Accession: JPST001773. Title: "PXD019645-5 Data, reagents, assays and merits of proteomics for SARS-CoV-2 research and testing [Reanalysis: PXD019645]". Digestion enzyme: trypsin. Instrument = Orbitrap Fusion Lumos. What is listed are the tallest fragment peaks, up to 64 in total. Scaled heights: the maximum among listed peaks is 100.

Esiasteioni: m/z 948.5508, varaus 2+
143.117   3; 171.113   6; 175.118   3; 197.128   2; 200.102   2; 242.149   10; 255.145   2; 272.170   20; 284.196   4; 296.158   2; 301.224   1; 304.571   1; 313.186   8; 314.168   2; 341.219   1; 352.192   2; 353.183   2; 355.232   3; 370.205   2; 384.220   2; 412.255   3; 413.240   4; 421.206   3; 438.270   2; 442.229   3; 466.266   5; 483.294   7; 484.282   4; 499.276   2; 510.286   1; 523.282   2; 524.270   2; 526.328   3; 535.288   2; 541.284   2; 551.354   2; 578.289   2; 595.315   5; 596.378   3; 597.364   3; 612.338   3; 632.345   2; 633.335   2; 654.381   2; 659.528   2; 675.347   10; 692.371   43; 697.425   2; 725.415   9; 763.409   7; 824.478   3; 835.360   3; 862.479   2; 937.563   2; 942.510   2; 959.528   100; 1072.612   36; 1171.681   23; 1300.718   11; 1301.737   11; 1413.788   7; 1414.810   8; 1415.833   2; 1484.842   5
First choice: AVLQALEVLPVAPPPEPR
Confidence: 99%
Monoisotopic mass: 1895.0880 Da
Matched intensity: 84%
Bond coverage: 14 of 17
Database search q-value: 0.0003
Measured neutral mass: 1895.087 Da
Order not shown by the fragments: A1-V2, P14-E16
Identified fragments:
mz,ion
175.12,y1
272.17,y2
595.32,y5
692.37,y6
763.41,y7
862.48,y8
959.53,y9
1072.61,y10
1171.68,y11
1300.72,y12
1413.79,y13
1484.84,y14
171.11,b2
284.20,b3
412.26,b4
483.29,b5
596.38,b6
725.42,b7
824.48,b8
937.56,b9
255.15,y2-NH3
578.29,y5-NH3
675.35,y6-NH3
942.51,y9-NH3
466.27,b5-NH3
143.12,a2
697.43,a7
197.13,internal-PV
200.10,internal-QA
242.15,internal-LQ
296.16,internal-ALE-H2O
313.19,internal-LQA
314.17,internal-ALE
341.22,internal-VLQ
413.24,internal-ALEV
421.21,internal-PPPE
442.23,internal-QALE